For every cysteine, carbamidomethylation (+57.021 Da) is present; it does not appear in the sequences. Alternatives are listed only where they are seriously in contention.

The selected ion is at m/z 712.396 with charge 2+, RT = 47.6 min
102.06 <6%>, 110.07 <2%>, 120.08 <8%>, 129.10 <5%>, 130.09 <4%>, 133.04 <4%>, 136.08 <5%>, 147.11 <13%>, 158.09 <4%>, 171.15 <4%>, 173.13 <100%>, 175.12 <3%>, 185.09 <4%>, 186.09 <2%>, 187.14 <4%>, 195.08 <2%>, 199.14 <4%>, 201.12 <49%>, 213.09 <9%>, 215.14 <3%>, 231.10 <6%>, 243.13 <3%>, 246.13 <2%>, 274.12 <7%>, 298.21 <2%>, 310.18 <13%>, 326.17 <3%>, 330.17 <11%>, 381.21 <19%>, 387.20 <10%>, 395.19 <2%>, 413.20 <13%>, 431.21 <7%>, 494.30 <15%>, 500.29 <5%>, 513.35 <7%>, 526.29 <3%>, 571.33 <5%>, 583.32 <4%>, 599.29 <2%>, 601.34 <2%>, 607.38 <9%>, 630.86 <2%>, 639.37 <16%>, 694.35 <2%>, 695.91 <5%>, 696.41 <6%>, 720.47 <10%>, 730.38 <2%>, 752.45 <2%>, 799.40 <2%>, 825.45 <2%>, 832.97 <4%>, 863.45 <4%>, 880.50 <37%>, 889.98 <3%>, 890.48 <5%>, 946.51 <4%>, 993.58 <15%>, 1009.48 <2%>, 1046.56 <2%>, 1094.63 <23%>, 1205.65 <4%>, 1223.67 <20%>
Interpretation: SLETICLLLAYK
Probability correct: 99%
Mods: only the fixed ones
Chemical formula: C65H110N14O19S
Calculated mass: 1422.7792 Da
Precursor neutral mass: 1422.777 Da
Fragment annotation: y1 = 147.11 | y2 = 310.18 | y3 = 381.21 | y4 = 494.30 | y5 = 607.38 | y6 = 720.47 | y7 = 880.50 | y8 = 993.58 | y9 = 1094.63 | y10 = 1223.67 | b2 = 201.12 | b3 = 330.17 | b4 = 431.21 | y1-18 = 129.10 | y1-17 = 130.09 | b4-18 = 413.20 | b5-18 = 526.29 | b7-18 = 799.40 | a2 = 173.13 | int(TI-28) = 187.14 | int(ET-18) = 213.09 | int(TI) = 215.14 | int(ET) = 231.10 | int(LE) = 243.13 | int(IC-28) = 246.13 | int(IC) = 274.12 | int(LLA) = 298.21 | int(ICL) = 387.20 | int(ICLL) = 500.29 | E immonium = 102.06 | C(cam) immonium = 133.04 | Y immonium = 136.08

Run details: Sample origin: Homo sapiens. Sample conditions: run type: fraction series; strain: Hep3B; material: cells; health: hepatocellular carcinoma; method: Q Exactive, data-dependent LC-MS/MS; fraction: fraction 18. Which fragmentation method? HCD.